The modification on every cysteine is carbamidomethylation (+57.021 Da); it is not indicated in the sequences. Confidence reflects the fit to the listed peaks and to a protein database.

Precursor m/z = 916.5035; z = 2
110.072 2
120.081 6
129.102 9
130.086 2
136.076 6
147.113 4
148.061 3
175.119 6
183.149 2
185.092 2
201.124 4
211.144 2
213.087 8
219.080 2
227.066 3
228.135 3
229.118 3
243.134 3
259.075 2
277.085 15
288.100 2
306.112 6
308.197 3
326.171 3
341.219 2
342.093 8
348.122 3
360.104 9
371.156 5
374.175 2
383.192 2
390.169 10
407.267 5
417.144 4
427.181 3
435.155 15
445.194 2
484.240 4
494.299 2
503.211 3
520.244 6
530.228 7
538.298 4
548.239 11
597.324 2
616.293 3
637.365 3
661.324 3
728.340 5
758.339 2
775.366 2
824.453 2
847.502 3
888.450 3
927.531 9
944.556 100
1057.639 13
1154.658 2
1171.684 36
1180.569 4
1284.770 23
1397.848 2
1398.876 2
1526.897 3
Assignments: imm Y 136.08, y1 175.12, IP-CO internal 183.15, SI internal 201.12, IP internal 211.14, AM(ox) internal 219.08, IN internal 228.14, EL internal 243.13, M(ox)E-H2O internal 259.08, M(ox)E internal 277.09, b3-H2O 288.10, b3 306.11, IPP internal 308.20, LIN internal 341.22, AM(ox)E internal 348.12, b4-CH4SO 371.16, M(ox)EL internal 390.17, PPIV internal 407.27, b4-H2O 417.14, b4 435.16, b5-CH4SO 484.24, PPIVS internal 494.30, a5 520.24, b5-H2O 530.23, y4 538.30, b5 548.24, b6-CH4SO 597.32, y5 637.37, b6 661.32, b7-NH3 758.34, b7 775.37, b8-CH4SO 824.45, y7 847.50, b8 888.45, y8-NH3 927.53, y8 944.56, y9 1057.64, y10-NH3 1154.66, y10 1171.68, y11 1284.77, y12 1397.85, y13 1526.90
Putative peptide: SAM(ox)ELINIPPIVSIYR (99%)
Chemical formula: C83H138N20O24S
Monoisotopic mass: 1830.9914 Da
Precursor error: +0.6 ppm
Explained intensity: 80%
Bonds covered: 10 of 15
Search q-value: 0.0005
Order not fixed by the main ion series: S1-M3, P10-I11, S13-Y15

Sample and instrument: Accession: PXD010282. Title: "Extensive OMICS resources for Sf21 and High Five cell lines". The study covers Spodoptera frugiperda and Trichoplusia ni. Digestion of the proteins employed trypsin. These are deconvoluted peaks, so an ion of higher charge, the precursor included, can appear at its 1+ m/z.